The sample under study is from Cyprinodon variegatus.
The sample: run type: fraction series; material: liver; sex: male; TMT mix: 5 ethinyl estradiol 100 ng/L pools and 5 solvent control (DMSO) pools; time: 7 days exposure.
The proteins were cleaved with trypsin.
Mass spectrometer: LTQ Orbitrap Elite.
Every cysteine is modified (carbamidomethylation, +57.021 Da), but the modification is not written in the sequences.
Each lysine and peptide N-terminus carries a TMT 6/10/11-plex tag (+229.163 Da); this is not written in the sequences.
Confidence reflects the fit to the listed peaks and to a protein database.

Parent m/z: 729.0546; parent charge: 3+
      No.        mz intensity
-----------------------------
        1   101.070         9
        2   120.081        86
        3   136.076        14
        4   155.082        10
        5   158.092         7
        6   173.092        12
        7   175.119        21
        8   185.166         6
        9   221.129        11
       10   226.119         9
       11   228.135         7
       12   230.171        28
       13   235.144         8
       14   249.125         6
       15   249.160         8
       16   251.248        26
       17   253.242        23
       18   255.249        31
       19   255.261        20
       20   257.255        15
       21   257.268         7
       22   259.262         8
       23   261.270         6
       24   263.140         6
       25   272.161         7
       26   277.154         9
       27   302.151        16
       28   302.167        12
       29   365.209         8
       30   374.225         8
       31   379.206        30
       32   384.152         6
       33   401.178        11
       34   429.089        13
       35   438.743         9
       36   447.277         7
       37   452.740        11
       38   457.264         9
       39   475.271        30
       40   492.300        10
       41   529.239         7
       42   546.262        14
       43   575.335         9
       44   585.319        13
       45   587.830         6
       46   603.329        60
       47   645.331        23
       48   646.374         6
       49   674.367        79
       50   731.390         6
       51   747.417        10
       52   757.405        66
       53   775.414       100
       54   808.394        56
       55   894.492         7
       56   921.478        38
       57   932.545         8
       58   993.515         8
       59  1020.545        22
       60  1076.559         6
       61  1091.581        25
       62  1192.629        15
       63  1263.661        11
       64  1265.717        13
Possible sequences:
#1 GSTQATFATAVLYVQNER (99%)
Error: +1.9 ppm | Matched intensity: 74% | Backbone bonds with an ion: 14 of 17 | Protein match: Glucose-6-phosphate 1-dehydrogenase (A0A3Q2D628) | Position in protein: 329-346 | Protein's organism: Cyprinodon variegatus
Interpreted peaks: 101.070 -> immonium Q, 120.081 -> immonium F, 136.076 -> immonium Y, 155.082 -> internal AT-H2O, 158.092 -> y1-NH3, 173.092 -> internal AT, 175.119 -> y1, 221.129 -> internal TF-CO, 228.135 -> internal VQ, 230.171 -> whole tag, 235.144 -> internal YV-CO, 249.125 -> internal TF, 249.160 -> internal LY-CO, 263.140 -> internal YV, 272.161 -> internal TAV, 277.154 -> internal LY, 374.225 -> b2, 401.178 -> y3-NH3, 447.277 -> a3, 457.264 -> b3-H2O, 475.271 -> b3, 529.239 -> y4-NH3, 546.262 -> y4, 575.335 -> a4, 585.319 -> b4-H2O, 603.329 -> b4, 645.331 -> y5, 646.374 -> a5, 674.367 -> b5, 747.417 -> a6, 757.405 -> b6-H2O, 775.414 -> b6, 808.394 -> y6, 921.478 -> y7, 993.515 -> b8, 1020.545 -> y8, 1076.559 -> b9-H2O, 1091.581 -> y9, 1192.629 -> y10, 1263.661 -> y11